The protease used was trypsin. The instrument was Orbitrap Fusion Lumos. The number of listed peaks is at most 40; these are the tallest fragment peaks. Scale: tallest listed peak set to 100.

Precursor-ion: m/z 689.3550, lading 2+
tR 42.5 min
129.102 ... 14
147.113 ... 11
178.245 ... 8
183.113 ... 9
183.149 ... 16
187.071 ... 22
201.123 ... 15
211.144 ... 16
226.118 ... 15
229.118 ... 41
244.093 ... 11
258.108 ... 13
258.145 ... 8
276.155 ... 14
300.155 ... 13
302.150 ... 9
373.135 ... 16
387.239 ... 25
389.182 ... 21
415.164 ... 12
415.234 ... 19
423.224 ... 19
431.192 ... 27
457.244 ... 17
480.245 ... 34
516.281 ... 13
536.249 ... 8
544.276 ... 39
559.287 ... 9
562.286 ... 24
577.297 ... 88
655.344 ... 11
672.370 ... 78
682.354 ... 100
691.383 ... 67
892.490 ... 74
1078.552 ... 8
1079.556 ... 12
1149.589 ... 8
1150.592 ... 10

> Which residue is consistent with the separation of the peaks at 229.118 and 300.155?
The gap comes to 71.037. The residue that fits is alanine (A), residue mass 71.037.

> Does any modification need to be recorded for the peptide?
No, there is none to report.

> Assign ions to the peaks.
129.102 [y1-H2O]; 147.113 [y1]; 201.123 [a2]; 229.118 [b2]; 244.093 [int DAG]; 258.108 [int AGE]; 300.155 [b3]; 373.135 [int DAGE]; 389.182 [int PQY]; 457.244 [y3]; 536.249 [int PQYF]; 682.354 [y5]; 892.490 [y7]; 1078.552 [y9]; 1149.589 [y10]; 1150.592 [y10 isotope]

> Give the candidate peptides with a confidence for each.
LDAGEPLPQYFK
Confidence: 0.99
Alternatives: n/a

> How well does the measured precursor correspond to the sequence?
We calculate m/z 689.3561, so the error is -1.6 ppm.

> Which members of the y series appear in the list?
y1, y3, y5, y7, y9 and y10.